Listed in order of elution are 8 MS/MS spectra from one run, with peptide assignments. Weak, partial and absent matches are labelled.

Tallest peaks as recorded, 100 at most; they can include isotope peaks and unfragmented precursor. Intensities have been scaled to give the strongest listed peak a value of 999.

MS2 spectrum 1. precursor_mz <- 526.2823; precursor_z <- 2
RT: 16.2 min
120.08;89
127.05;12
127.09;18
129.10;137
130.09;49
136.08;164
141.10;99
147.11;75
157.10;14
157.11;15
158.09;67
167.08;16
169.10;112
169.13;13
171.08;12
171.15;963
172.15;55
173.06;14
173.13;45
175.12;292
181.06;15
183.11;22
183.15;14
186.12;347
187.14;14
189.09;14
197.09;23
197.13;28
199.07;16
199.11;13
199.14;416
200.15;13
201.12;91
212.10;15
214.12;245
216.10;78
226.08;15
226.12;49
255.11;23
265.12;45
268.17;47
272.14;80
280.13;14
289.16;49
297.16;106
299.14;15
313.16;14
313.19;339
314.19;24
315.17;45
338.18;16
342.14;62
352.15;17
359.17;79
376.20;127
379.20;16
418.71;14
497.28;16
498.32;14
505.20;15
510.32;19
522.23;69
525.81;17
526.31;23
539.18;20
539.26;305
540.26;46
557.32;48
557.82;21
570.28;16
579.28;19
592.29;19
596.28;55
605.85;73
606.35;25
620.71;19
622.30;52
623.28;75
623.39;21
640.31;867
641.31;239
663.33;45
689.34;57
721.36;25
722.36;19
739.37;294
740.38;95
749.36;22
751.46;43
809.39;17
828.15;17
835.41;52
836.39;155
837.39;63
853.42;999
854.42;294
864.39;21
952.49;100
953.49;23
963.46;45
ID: VVNVTYSNR
Reliability: 99%
Modified residues: none
Error: +4.0 ppm
Share of listed intensity explained: 80%
Protein: Insulin-like growth factor 2 mRNA-binding protein 1 (IGF2BP1, Q9NZI8)
Ion assignments:
m/z 136.08: imm(Y)
m/z 157.11: y1-H2O
m/z 158.09: y1-NH3
m/z 171.15: a2
m/z 172.15: a2+i
m/z 173.13: int VT-CO
m/z 175.12: y1
m/z 183.11: int VT-H2O
m/z 186.12: int VN-CO
m/z 199.14: b2
m/z 200.15: b2+i
m/z 201.12: int VT
m/z 214.12: int VN
m/z 265.12: int TY
m/z 272.14: y2-NH3
m/z 289.16: y2
m/z 297.16: int NVT-H2O
m/z 313.19: b3
m/z 314.19: b3+i
m/z 315.17: int NVT
m/z 352.15: int TYS
m/z 359.17: y3-NH3
m/z 376.20: y3
m/z 522.23: y4-NH3
m/z 539.26: y4
m/z 540.26: y4+i
m/z 622.30: y5-H2O
m/z 623.28: y5-NH3
m/z 640.31: y5
m/z 641.31: y5+i
m/z 721.36: y6-H2O
m/z 722.36: y6-H2O+i
m/z 739.37: y6
m/z 740.38: y6+i
m/z 835.41: y7-H2O
m/z 836.39: y7-NH3
m/z 837.39: y7-NH3+i
m/z 853.42: y7
m/z 854.42: y7+i
m/z 952.49: y8
m/z 953.49: y8+i

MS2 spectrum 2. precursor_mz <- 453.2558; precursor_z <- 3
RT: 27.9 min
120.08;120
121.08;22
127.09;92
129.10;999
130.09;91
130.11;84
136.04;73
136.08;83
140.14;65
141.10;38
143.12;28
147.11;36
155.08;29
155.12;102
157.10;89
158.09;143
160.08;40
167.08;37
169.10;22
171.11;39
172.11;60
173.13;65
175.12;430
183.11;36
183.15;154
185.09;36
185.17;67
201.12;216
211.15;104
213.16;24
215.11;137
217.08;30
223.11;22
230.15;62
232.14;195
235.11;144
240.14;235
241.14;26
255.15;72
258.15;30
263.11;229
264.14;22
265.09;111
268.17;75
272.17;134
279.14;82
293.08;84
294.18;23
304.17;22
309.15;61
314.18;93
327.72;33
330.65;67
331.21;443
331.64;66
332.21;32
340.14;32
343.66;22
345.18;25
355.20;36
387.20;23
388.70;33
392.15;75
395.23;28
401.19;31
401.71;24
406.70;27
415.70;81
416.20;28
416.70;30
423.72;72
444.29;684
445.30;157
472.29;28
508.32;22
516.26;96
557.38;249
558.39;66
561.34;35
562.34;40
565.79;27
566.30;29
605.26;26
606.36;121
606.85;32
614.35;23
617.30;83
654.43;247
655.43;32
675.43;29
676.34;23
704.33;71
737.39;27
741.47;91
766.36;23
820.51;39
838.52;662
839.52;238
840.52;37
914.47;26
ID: VM[Dioxidation]EKPSPLLVGR
Reliability: 90%
Modified residues: dioxidation on M2
Error: +1.5 ppm
Share of listed intensity explained: 72%
Ion assignments:
m/z 129.10: int VG-CO
m/z 130.11: int VG-CO+i
m/z 157.10: int VG
m/z 158.09: y1-NH3
m/z 167.08: int PS-H2O
m/z 175.12: y1
m/z 183.15: int PL-CO
m/z 185.09: int PS
m/z 185.17: int LV-CO
m/z 211.15: int PL
m/z 213.16: int LV
m/z 215.11: y2-NH3
m/z 230.15: int EK-CO
m/z 232.14: y2
m/z 235.11: a2
m/z 240.14: int EK-H2O
m/z 241.14: int EK-H2O+i
m/z 258.15: int EK
m/z 263.11: b2
m/z 265.09: int M[Dioxidation]E-CO
m/z 293.08: int M[Dioxidation]E
m/z 309.15: b5(2+)
m/z 314.18: y3-NH3
m/z 327.72: y6(2+)
m/z 331.21: y3
m/z 332.21: y3+i
m/z 343.66: b6-H2O(2+)
m/z 355.20: int EKP
m/z 392.15: b3
m/z 395.23: int PSPL
m/z 401.19: b7(2+)
m/z 444.29: y4
m/z 445.30: y4+i
m/z 508.32: int PSPLL
m/z 557.38: y5
m/z 558.39: y5+i
m/z 617.30: b5
m/z 654.43: y6
m/z 655.43: y6+i
m/z 676.34: a6
m/z 704.33: b6
m/z 741.47: y7
m/z 820.51: y8-H2O
m/z 838.52: y8
m/z 839.52: y8+i
m/z 840.52: y8+2i
m/z 914.47: b8

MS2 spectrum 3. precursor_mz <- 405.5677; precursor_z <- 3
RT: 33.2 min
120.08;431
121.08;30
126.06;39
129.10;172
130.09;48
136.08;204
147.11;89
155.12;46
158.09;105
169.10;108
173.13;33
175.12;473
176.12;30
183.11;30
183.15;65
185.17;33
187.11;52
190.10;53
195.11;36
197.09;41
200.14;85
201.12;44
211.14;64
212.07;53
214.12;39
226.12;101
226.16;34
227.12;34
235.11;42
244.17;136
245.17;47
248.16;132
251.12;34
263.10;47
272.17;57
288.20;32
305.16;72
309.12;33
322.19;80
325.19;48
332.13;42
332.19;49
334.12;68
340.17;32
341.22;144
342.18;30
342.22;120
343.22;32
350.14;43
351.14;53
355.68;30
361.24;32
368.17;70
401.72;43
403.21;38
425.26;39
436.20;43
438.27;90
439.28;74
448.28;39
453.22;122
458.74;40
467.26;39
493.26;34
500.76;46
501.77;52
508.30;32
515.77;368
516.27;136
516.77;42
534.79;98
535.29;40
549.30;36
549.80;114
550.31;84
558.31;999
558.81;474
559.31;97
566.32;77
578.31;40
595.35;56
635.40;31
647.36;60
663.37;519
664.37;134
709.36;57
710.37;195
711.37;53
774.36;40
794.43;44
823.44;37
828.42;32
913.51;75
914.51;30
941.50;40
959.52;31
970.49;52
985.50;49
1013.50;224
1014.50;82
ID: VLS[Dehydrated]NRPIMFR
Reliability: 90%
Modified residues: dehydration on S3
Error: +4.8 ppm
Share of listed intensity explained: 48%
Protein: Ras GTPase-activating protein-binding protein 1 (G3BP1, Q13283)
Ion assignments:
m/z 120.08: imm(F)
m/z 121.08: imm(F)+i
m/z 155.12: int LS[Dehydrated]-CO
m/z 158.09: y1-NH3
m/z 175.12: y1
m/z 176.12: y1+i
m/z 183.11: int LS[Dehydrated]
m/z 183.15: int PI-CO
m/z 185.17: a2
m/z 211.14: int PI
m/z 305.16: y2-NH3
m/z 322.19: y2
m/z 325.19: b6(2+)
m/z 332.19: y5(2+)
m/z 340.17: int S[Dehydrated]NR
m/z 342.18: int PIM
m/z 401.72: y6-NH3(2+)
m/z 436.20: y3-NH3
m/z 453.22: y3
m/z 458.74: y7-NH3(2+)
m/z 467.26: y7(2+)
m/z 493.26: y8-NH3(2+)
m/z 501.77: y8(2+)
m/z 549.30: y9-H2O(2+)
m/z 549.80: y9-NH3(2+)
m/z 558.31: y9(2+)
m/z 558.81: y9(2+)+i
m/z 559.31: y9(2+)+2i
m/z 566.32: y4
m/z 663.37: y5
m/z 664.37: y5+i
m/z 985.50: y8-NH3

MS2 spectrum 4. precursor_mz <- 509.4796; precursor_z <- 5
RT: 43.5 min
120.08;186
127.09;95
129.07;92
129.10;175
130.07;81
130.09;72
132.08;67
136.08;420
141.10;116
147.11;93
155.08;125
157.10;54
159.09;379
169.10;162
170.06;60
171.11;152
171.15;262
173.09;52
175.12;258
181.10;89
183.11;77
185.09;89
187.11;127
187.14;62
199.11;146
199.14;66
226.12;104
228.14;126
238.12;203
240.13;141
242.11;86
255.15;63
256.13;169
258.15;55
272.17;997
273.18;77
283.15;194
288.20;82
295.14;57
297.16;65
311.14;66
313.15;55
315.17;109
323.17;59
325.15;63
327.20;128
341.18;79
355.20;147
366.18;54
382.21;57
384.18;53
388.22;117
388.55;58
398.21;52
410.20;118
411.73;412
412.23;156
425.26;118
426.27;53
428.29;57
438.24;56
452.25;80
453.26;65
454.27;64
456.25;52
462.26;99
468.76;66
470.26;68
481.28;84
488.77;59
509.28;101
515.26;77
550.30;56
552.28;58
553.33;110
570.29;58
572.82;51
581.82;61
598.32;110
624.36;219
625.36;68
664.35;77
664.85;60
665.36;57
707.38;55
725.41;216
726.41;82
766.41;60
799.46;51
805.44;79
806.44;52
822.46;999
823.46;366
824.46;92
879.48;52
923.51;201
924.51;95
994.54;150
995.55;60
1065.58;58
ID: GAVSPGTLTPTGVVSGPAATPTAQHLR
Reliability: 99%
Modified residues: none
Error: +4.4 ppm
Share of listed intensity explained: 49%
Protein: Transcriptional coactivator YAP1 (YAP1, P46937)
Ion assignments:
m/z 129.07: b2
m/z 175.12: y1
m/z 226.12: int GPA
m/z 228.14: b3
m/z 238.12: int PGT-H2O
m/z 240.13: int PAA
m/z 242.11: int SPG
m/z 256.13: int PGT
m/z 258.15: int AVS
m/z 288.20: y2
m/z 297.16: b4-H2O
m/z 313.15: int SGPA
m/z 315.17: b4
m/z 341.18: int VSPG
m/z 355.20: int AVSP
m/z 388.22: y11(3+)
m/z 388.55: y11(3+)+i
m/z 398.21: int PTAQ
m/z 411.73: y7(2+)
m/z 412.23: y7(2+)+i
m/z 425.26: y3
m/z 438.24: int PAATP
m/z 454.27: int PTGVV
m/z 462.26: y8(2+)
m/z 470.26: int PGTLT
m/z 488.77: y9-H2O(2+)
m/z 552.28: b7-H2O
m/z 553.33: y4
m/z 570.29: b7
m/z 572.82: y11-H2O(2+)
m/z 581.82: y11(2+)
m/z 624.36: y5
m/z 625.36: y5+i
m/z 725.41: y6
m/z 726.41: y6+i
m/z 766.41: b9-H2O
m/z 805.44: y7-NH3
m/z 806.44: y7-NH3+i
m/z 822.46: y7
m/z 823.46: y7+i
m/z 824.46: y7+2i
m/z 923.51: y8
m/z 924.51: y8+i
m/z 994.54: y9
m/z 995.55: y9+i
m/z 1065.58: y10

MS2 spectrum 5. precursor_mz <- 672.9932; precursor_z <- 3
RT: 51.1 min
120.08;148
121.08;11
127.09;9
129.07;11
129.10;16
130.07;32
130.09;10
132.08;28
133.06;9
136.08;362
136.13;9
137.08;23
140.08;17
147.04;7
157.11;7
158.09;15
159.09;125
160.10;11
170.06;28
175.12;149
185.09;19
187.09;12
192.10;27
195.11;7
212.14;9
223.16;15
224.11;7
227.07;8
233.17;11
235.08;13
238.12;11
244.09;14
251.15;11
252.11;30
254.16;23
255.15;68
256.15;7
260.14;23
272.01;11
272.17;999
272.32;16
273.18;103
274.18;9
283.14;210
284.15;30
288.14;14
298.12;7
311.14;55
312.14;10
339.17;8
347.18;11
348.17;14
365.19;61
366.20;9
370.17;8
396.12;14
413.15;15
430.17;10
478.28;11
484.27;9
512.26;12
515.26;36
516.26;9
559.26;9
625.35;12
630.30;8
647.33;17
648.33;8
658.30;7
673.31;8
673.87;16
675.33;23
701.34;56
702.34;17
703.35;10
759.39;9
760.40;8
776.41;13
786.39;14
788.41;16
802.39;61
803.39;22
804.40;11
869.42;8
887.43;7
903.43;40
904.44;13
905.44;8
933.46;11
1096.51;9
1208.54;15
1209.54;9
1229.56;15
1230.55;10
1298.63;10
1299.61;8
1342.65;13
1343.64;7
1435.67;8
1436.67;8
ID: YFLNHIDQT[Dehydrated]TTWQDPR
Reliability: 35%
Also possible: YFLNHID[Dehydrated]QTTTWQDPR, 35%; YFLNHIDQTT[Dehydrated]TWQDPR, 15%
Positional isomers that this scan does not fully resolve.
Protein: Transcriptional coactivator YAP1 (YAP1, P46937)
Ion assignments, taking the likeliest candidate:
m/z 120.08: imm(F)
m/z 121.08: imm(F)+i
m/z 136.08: imm(Y)
m/z 137.08: imm(Y)+i
m/z 157.11: y1-H2O
m/z 158.09: y1-NH3
m/z 159.09: imm(W)
m/z 160.10: imm(W)+i
m/z 175.12: y1
m/z 185.09: int T[Dehydrated]T
m/z 223.16: int HI-CO
m/z 224.11: int NH-CO
m/z 244.09: int DQ
m/z 251.15: int HI
m/z 252.11: int NH
m/z 254.16: y2-H2O
m/z 255.15: y2-NH3
m/z 256.15: y2-NH3+i
m/z 260.14: int TW-CO
m/z 272.17: y2
m/z 273.18: y2+i
m/z 274.18: y2+2i
m/z 283.14: a2
m/z 284.15: a2+i
m/z 288.14: int TW
m/z 311.14: b2
m/z 312.14: b2+i
m/z 365.19: int LNH
m/z 366.20: int LNH+i
m/z 370.17: y3-NH3
m/z 430.17: int WQD
m/z 478.28: int LNHI
m/z 512.26: int FLNH
m/z 515.26: y4
m/z 516.26: y4+i
m/z 647.33: a5
m/z 648.33: a5+i
m/z 658.30: b5-NH3
m/z 675.33: b5
m/z 701.34: y5
m/z 702.34: y5+i
m/z 788.41: b6
m/z 802.39: y6
m/z 803.39: y6+i
m/z 804.40: y6+2i
m/z 903.43: b7
m/z 904.44: b7+i
m/z 905.44: b7+2i
m/z 1096.51: b9-H2O
m/z 1229.56: y10
m/z 1298.63: b11-H2O
m/z 1299.61: b11-NH3
m/z 1342.65: y11
m/z 1343.64: y11+i

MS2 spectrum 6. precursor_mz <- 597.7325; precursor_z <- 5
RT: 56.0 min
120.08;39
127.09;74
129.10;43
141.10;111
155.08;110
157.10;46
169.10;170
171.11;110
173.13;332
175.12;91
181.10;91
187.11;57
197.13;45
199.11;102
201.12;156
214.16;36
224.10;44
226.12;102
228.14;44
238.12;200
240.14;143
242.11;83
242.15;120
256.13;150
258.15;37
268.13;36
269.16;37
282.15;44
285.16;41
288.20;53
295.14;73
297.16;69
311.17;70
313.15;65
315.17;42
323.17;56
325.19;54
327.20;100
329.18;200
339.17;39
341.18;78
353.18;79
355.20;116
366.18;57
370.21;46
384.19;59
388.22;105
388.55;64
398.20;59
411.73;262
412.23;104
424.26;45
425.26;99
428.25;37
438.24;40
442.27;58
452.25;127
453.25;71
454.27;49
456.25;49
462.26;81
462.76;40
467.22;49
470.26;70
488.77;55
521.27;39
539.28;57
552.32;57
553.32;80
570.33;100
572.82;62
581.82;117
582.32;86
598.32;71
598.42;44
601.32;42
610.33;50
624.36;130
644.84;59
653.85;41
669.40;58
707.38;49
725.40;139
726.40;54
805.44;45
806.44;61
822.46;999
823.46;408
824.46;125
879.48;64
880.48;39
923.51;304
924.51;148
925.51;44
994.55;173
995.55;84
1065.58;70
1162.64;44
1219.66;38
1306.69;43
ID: SLQLGAVSPGTLTPTGVVSGPAATPTAQHLR
Reliability: 99%
Modified residues: none
Error: +5.7 ppm
Share of listed intensity explained: 85%
Protein: Transcriptional coactivator YAP1 (YAP1, P46937)
Ion assignments:
m/z 127.09: int PG-CO
m/z 129.10: int GV-CO
m/z 141.10: int PA-CO
m/z 155.08: int PG
m/z 157.10: int GV
m/z 169.10: int PA
m/z 171.11: int LG
m/z 173.13: a2
m/z 175.12: y1
m/z 181.10: int TP-H2O
m/z 187.11: int VS
m/z 199.11: int TP
m/z 201.12: b2
m/z 214.16: int LQ-CO
m/z 224.10: int SPG-H2O
m/z 226.12: int GPA
m/z 228.14: int GAV
m/z 238.12: int PGT-H2O
m/z 240.14: int PAA
m/z 242.11: int SPG
m/z 242.15: int LQ
m/z 256.13: int PGT
m/z 258.15: int AVS
m/z 288.20: y2
m/z 297.16: int GPAA
m/z 311.17: b3-H2O
m/z 313.15: int SGPA
m/z 315.17: int GAVS
m/z 329.18: b3
m/z 341.18: int VSPG
m/z 355.20: int AVSP
m/z 370.21: int QLGA
m/z 388.22: y11(3+)
m/z 388.55: y11(3+)+i
m/z 398.20: int PTAQ
m/z 411.73: y7(2+)
m/z 412.23: y7(2+)+i
m/z 424.26: b4-H2O
m/z 425.26: y3
m/z 438.24: int PAATP
m/z 442.27: b4
m/z 454.27: int PTGVV
m/z 462.26: y8(2+)
m/z 462.76: y8(2+)+i
m/z 470.26: int PGTLT
m/z 488.77: y9-H2O(2+)
m/z 539.28: int PAATPT
m/z 552.32: b6-H2O
m/z 553.32: y4
m/z 570.33: b6
m/z 572.82: y11-H2O(2+)
m/z 581.82: y11(2+)
m/z 582.32: y11(2+)+i
m/z 601.32: y12-H2O(2+)
m/z 610.33: y12(2+)
m/z 624.36: y5
m/z 644.84: y13-H2O(2+)
m/z 653.85: y13(2+)
m/z 669.40: b7
m/z 725.40: y6
m/z 726.40: y6+i
m/z 805.44: y7-NH3
m/z 822.46: y7
m/z 823.46: y7+i
m/z 824.46: y7+2i
m/z 923.51: y8
m/z 924.51: y8+i
m/z 925.51: y8+2i
m/z 994.55: y9
m/z 995.55: prec(3+)
m/z 1065.58: y10
m/z 1162.64: y11
m/z 1219.66: y12
m/z 1306.69: y13

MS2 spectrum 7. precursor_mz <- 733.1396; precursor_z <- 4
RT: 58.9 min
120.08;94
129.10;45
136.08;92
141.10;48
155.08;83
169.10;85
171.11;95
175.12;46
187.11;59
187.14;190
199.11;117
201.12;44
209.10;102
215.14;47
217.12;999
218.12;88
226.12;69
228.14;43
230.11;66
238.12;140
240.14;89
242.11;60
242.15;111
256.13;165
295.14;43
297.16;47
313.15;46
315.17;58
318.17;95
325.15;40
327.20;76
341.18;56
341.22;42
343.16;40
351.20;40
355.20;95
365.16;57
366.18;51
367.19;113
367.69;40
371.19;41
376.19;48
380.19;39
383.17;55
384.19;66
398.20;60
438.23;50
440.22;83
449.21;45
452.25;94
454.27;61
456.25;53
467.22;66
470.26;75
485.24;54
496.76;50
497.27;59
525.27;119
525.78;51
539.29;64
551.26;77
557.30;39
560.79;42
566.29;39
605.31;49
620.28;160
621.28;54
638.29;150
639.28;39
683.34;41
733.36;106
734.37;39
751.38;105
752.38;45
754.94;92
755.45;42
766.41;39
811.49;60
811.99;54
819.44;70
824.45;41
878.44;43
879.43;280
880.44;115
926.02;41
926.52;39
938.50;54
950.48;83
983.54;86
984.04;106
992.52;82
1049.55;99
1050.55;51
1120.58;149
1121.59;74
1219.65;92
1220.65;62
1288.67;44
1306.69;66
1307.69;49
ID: AHSSPASLQLGAVSPGTLTPTGVVSGPAATPT
Reliability: 90%
Modified residues: none
Error: +3.4 ppm
Share of listed intensity explained: 74%
Protein: Transcriptional coactivator YAP1 (YAP1, P46937)
Ion assignments:
m/z 141.10: int PA-CO
m/z 155.08: int PG
m/z 169.10: int PA
m/z 171.11: int LG
m/z 187.11: int VS
m/z 187.14: int TL-CO
m/z 199.11: y2-H2O
m/z 201.12: int SL
m/z 209.10: b2
m/z 215.14: int TL
m/z 217.12: y2
m/z 218.12: y2+i
m/z 226.12: int GPA
m/z 228.14: int GAV
m/z 238.12: int SPA-H2O
m/z 240.14: int PAA
m/z 242.11: int SPG
m/z 242.15: int LQ
m/z 256.13: int SPA
m/z 297.16: int GPAA
m/z 313.15: int SGPA
m/z 315.17: int GAVS
m/z 318.17: y3
m/z 341.18: int VSPG
m/z 341.22: int LGAV
m/z 343.16: int SSPA
m/z 355.20: int AVSP
m/z 365.16: b4-H2O
m/z 367.19: b8-H2O(2+)
m/z 367.69: b8-H2O(2+)+i
m/z 371.19: y4-H2O
m/z 376.19: b8(2+)
m/z 383.17: b4
m/z 438.23: int PAATP
m/z 440.22: b9(2+)
m/z 454.27: int PTGVV
m/z 470.26: int PGTLT
m/z 496.76: b10(2+)
m/z 497.27: int PASLQ
m/z 525.27: b11(2+)
m/z 525.78: b11(2+)+i
m/z 539.29: y6-H2O
m/z 551.26: b6
m/z 557.30: y6
m/z 560.79: b12(2+)
m/z 620.28: b7-H2O
m/z 621.28: b7-H2O+i
m/z 638.29: b7
m/z 683.34: y8-H2O
m/z 751.38: b8
m/z 752.38: b8+i
m/z 879.43: b9
m/z 880.44: b9+i
m/z 938.50: y11-H2O
m/z 992.52: b10
m/z 1049.55: b11
m/z 1050.55: b11+i
m/z 1120.58: b12
m/z 1121.59: b12+i
m/z 1219.65: b13
m/z 1220.65: b13+i
m/z 1288.67: b14-H2O
m/z 1306.69: b14
m/z 1307.69: b14+i

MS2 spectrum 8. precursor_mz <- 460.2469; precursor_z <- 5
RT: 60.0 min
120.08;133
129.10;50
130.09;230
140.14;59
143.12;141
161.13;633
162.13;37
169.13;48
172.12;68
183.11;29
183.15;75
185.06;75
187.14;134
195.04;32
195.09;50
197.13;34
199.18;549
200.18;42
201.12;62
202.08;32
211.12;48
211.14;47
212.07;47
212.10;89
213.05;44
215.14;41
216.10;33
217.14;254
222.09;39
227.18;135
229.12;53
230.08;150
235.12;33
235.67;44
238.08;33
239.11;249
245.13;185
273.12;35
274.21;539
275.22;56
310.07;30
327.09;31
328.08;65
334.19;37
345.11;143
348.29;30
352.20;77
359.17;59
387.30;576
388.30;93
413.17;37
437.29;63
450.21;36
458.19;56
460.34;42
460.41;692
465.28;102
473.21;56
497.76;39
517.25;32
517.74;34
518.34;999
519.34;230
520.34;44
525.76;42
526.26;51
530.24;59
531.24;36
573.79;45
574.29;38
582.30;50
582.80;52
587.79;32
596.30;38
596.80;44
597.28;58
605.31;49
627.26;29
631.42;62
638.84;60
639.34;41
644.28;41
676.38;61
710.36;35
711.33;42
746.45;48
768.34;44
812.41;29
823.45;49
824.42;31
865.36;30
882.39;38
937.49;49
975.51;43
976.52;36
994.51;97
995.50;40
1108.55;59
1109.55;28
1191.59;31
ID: no peptide assigned

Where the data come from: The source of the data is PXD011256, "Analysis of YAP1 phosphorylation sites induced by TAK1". Sample: Homo sapiens. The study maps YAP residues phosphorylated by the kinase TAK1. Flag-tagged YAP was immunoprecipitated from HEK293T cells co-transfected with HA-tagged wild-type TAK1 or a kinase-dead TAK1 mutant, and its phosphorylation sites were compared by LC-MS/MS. Sample conditions: strain: HEK293T; material: cells; genotype: Flag-YAP with HA-TAK1 overexpression; extract: anti-Flag immunoprecipitate (YAP). For digestion, trypsin was used. MS/MS on LTQ Orbitrap Elite, fragmentation by HCD.